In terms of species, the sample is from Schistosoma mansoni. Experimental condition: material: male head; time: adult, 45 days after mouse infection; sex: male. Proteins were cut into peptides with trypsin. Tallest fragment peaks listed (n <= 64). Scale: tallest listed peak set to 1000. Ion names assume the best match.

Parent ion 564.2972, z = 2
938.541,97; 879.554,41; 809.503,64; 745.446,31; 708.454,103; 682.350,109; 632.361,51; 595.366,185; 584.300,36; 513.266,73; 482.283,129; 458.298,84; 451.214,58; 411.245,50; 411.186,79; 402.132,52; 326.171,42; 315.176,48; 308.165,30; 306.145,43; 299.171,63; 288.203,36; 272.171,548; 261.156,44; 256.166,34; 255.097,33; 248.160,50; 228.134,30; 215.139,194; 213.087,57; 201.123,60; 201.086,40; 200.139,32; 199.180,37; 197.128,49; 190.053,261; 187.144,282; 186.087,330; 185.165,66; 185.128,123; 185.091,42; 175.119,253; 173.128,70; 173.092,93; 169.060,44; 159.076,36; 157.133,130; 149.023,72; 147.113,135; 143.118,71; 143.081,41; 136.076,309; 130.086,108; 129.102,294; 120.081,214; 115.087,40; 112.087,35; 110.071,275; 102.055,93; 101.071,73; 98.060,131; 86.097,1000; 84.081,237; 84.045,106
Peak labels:
immonium E-H2O 84.045
immonium L/I 86.097
immonium E 102.055
immonium H 110.071
immonium R-NH3 112.087
y1 175.119
b1 190.053
b2-CH4SO 255.097
b3-H2O 402.132
y3 411.245
y4 482.283
y5 595.366
y6 708.454
y7 809.503
y8 938.541
Call: [Acetyl]-M[Oxidation]ETIIAHVR
Confidence: high, 99%
Mods: acetylation on the N-terminus and oxidation on M1; Molecular formula: C48H82N14O15S; Precursor mass error: -0.6 ppm; Matched intensity: 36%; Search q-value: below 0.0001; Protein: Protein kinase (A0A3Q0KIA3); Protein positions: 1-9; Precursor neutral mass: 1126.580 Da; Residues whose order the peaks leave open: H7-V8